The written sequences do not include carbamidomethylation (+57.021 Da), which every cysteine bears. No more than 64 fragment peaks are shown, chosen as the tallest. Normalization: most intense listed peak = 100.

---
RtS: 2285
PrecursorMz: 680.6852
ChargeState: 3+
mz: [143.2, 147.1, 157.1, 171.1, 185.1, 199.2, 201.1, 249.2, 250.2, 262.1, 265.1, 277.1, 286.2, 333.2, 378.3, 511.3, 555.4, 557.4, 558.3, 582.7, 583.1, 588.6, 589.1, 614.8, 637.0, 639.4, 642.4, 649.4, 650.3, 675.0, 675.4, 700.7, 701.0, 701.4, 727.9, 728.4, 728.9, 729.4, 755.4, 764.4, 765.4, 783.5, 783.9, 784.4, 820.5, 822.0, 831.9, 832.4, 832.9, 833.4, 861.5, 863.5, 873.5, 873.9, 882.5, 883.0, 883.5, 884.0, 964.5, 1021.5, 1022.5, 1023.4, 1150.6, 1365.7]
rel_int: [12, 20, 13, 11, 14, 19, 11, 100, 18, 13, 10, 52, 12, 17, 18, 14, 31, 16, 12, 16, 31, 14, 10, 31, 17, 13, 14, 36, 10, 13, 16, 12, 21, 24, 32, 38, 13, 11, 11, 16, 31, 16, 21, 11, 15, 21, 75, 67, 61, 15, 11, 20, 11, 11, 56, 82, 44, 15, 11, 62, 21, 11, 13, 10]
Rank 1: LYTPSLSEKPMAEFLADK (confidence 0.99)
Monoisotopic mass: 2039.0285 Da; Precursor error: +2.6 ppm; Intensity explained: 35%; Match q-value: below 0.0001; From protein: Putative [LysW]-lysine/[LysW]-ornithine hydrolase (lysK, A9A1L3); Organism: Nitrosopumilus maritimus
Ion assignments:
147.1: y1
249.2: a2
262.1: y2
277.1: b2
333.2: y3
378.3: b3
511.3: y9++
555.4: y15+++
675.4: b6
783.5: y14++
831.9: y15++
873.5: b8-H2O or y16-H2O++
882.5: y16++
1021.5: y9
1022.5: y9 isotope
1365.7: y12

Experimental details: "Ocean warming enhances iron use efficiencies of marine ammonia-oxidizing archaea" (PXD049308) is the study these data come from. Biological source: Nitrosopumilus maritimus SCM1. Recorded for this sample: strain: SCM1; material: whole cells; medium: trace metal clean medium with 1 mM ammonia. The enzyme used for digestion was trypsin. The data come from Orbitrap Fusion. The fragment scans are low resolution (about ±0.5 m/z).